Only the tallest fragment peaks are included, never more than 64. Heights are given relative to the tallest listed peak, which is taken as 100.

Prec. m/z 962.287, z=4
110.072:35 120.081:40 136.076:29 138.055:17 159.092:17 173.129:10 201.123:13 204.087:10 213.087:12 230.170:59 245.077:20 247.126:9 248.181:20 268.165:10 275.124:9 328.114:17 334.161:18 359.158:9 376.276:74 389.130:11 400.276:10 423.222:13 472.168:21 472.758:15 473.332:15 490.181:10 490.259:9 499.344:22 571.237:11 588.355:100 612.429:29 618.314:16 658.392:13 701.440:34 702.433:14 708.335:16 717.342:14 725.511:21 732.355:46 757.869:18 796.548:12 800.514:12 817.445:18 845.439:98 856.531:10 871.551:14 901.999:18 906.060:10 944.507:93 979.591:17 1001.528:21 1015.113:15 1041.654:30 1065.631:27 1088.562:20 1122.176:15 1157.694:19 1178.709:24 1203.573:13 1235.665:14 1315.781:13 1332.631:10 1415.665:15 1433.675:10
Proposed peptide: [TMT6plex]-EMQGGLVGSDETVALTAFVVIALHHGLAVLPDK[TMT6plex], 0.99
Formula: C168[13C]8H287N41[15N]2O50S | Calculated mass: 3845.1167 Da | Intensity explained: 71%
Ion assignments: 588.355 is y3; 845.439 is b6; 944.507 is b7; 376.276 is y1; 230.170 is intact tag; 732.355 is b5; 120.081 is immonium F; 110.072 is immonium H; 701.440 is y4; 1041.654 is y8; 1065.631 is y18++; 1178.709 is y9; 1001.528 is b8; 245.077 is internal DE; 1088.562 is b9; 1157.694 is y20++; 817.445 is a6; 979.591 is y16++; 618.314 is b3; 1415.665 is b12-H2O; 1015.113 is y17++; 1122.176 is y19++; 871.551 is y6; 1203.573 is b10; 201.123 is internal TV; 658.392 is y10++; 1315.781 is y10; 213.087 is internal PD; 800.514 is y5; 389.130 is internal GSDE; 856.531 is y14++; 1332.631 is b11; 906.060 is y15++; 173.129 is internal TV-CO; 1433.675 is b12; 490.259 is b2; 359.158 is internal VGSD; 275.124 is internal HH

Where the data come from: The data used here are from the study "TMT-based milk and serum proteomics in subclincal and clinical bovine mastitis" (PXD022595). The biological source of the sample is Bos taurus. Conditions of this sample: material: serum. Digestion protease: trypsin. Mass spectrometer: Q Exactive.